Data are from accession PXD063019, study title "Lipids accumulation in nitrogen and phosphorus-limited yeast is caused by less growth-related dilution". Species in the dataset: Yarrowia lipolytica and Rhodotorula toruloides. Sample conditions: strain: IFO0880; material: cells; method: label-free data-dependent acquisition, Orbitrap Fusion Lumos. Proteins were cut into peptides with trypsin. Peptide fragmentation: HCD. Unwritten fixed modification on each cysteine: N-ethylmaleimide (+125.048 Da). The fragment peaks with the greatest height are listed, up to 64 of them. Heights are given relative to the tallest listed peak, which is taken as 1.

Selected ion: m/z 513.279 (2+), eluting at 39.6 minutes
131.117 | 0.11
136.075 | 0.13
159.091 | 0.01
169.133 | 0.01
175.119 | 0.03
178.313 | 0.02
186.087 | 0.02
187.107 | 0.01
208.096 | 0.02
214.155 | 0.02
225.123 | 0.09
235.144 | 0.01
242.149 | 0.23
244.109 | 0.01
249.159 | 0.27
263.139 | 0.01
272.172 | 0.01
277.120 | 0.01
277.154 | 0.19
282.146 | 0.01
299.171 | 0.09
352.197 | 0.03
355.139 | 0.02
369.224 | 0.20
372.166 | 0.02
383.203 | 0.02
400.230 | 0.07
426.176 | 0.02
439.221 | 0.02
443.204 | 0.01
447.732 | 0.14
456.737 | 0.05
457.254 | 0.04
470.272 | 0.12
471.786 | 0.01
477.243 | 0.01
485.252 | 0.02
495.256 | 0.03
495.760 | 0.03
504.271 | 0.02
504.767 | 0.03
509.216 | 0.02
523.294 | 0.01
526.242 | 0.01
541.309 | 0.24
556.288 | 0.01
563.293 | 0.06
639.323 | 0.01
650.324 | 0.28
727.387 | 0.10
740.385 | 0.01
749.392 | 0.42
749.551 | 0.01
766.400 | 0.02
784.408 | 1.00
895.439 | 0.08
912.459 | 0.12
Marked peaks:
y1 +R 175.119
y2 +P 272.172
y3 +P 369.224
y4 +T 470.272
y5 +A 541.309
y6 +W 727.387
y7 +G 784.408
y8 +Q 912.459
y8^2 456.737
b2 +IQ 242.149
b3 +G 299.171
b4 +W 485.252
b5 +A 556.288
y3-17 352.197
y5-18 523.294
y7-18 766.400
y8-17 895.439
y8-18^2 447.732
b2-17 225.123
b3-17 282.146
b6-18 639.323
a2 214.155
a4 457.254
precursor-18^2 504.271
precursor-17^2 504.767
int. QG 186.087
int. GW 244.109
int. QGW 372.166
int. QGWA 443.204
immonium W 159.091
Shortlist: {"IQGWATPPR": 0.99}
Modified residues: none | Calculated mass: 1024.5454 Da | Share of listed intensity explained: 60% | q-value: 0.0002 | Precursor neutral mass: 1024.543 Da | Order taken from the database: none